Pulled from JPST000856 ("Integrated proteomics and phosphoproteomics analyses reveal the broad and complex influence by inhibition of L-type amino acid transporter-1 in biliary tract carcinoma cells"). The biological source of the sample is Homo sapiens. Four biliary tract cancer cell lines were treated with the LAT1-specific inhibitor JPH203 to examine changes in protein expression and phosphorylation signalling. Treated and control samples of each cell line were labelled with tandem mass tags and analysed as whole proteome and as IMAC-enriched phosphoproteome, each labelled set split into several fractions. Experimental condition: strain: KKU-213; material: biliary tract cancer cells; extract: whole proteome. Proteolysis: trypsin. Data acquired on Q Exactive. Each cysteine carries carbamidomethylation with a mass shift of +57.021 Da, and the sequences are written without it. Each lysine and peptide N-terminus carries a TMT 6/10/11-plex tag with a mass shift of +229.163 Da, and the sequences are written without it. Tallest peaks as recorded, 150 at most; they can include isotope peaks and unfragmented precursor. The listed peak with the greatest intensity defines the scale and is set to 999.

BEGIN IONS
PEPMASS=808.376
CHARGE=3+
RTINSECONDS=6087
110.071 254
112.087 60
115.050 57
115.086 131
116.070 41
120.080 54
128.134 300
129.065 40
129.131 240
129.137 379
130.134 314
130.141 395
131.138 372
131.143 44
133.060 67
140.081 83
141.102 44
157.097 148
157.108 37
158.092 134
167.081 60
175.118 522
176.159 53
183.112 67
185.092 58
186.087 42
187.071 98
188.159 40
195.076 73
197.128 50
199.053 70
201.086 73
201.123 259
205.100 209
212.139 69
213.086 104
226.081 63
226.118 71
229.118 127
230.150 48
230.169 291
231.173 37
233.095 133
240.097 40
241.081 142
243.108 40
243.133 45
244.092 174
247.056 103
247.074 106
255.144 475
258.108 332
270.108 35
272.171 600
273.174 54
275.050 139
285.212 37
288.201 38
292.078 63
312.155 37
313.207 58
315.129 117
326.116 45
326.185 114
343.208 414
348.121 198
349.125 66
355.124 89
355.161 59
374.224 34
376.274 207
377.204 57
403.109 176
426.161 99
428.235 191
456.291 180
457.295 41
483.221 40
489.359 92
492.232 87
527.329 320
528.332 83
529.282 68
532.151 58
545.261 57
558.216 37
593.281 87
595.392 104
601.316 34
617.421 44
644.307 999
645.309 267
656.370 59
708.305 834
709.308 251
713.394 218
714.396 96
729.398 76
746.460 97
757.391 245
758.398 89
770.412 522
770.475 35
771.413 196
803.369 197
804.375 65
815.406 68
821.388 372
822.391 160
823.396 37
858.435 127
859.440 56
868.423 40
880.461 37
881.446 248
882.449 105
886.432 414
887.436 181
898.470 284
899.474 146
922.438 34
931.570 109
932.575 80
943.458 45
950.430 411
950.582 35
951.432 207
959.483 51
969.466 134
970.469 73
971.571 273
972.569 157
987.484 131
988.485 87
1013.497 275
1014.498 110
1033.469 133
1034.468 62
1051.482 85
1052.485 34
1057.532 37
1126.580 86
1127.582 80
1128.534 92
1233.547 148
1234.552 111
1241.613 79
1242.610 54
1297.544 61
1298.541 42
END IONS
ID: M(+15.99)DTDLETMDLDQGGEALAPR, probability 0.90
Modified residues: oxidation on M1
Chemical formula: C96[13C]4H164N25[15N]O39S2
Calculated mass: 2422.1195 Da
Matched intensity: 75%
Bonds covered: 19 of 19
Neutral mass: 2422.106 Da
Annotation: b4-CH4SO+ 644.307, b4+ 708.305, y2+ 272.171, y1+ 175.118, y8+ 770.412, y2-NH3+ 255.144, b6-CH4SO+ 886.432, y3+ 343.208, b6+ 950.430, reporter ion 130.141, reporter ion 129.137, reporter ion 131.138, b5+ 821.388, internal-GEA 258.108, y5+ 527.329, reporter ion 130.134, reporter ion 128.134, cleaved tag 230.169, y9+ 898.470, y10+ 1013.497, b4-CH4SO+ iso1 645.309, internal-DL-CO 201.123, b4+ iso1 709.308, y9-NH3+ 881.446, b5-CH4SO+ 757.391, reporter ion 129.131, y7+ 713.394, internal-TM-CO 205.100, b6+ iso1 951.432, internal-TMD 348.121, y8+ iso1 771.413, b2-CH4SO+ 428.235, b6-CH4SO+ iso1 887.436, y4+ 456.291, internal-DQ 244.092, b5+ iso1 822.391, b9-CH4SO+ 1233.547, y9+ iso1 899.474, y1-NH3+ 158.092, internal-TM 233.095, b7-H2O+ 1033.469, b7-CH4SO+ 987.484, internal-DL 229.118, internal-GGEA 315.129, y3-NH3+ 326.185, b9-CH4SO+ iso1 1234.552, y10+ iso1 1014.498, internal-MD 247.074, y9-NH3+ iso1 882.449, internal-GE 187.071, y7+ iso1 714.396, b5-CH4SO+ iso1 758.398, b2+ 492.232, b3+ 593.281, b7-CH4SO+ iso1 988.485, y11+ 1126.580, b7+ 1051.482, y5+ iso1 528.332, y11+ iso1 1127.582, y12+ 1241.613, internal-EA 201.086, b3-CH4SO+ 529.282, internal-TMD iso1 349.125, b7-H2O+ iso1 1034.468, b9+ 1297.544, R-NH3 immonium 112.087, y6+ 656.370, internal-GG 115.050, b1+ 377.204, y2+ iso1 273.174, y12+ iso1 1242.610, internal-LE 243.133, reporter ion 131.143, b9+ iso1 1298.541, internal-QG 186.087, y4+ iso1 457.295, internal-GEA-H2O 240.097, internal-QGG 243.108, y1-H2O+ 157.108, cleaved tag iso1 231.173, y9-H2O+ 880.461, b5+ iso2 823.396, a6+ 922.438, b7+ iso1 1052.485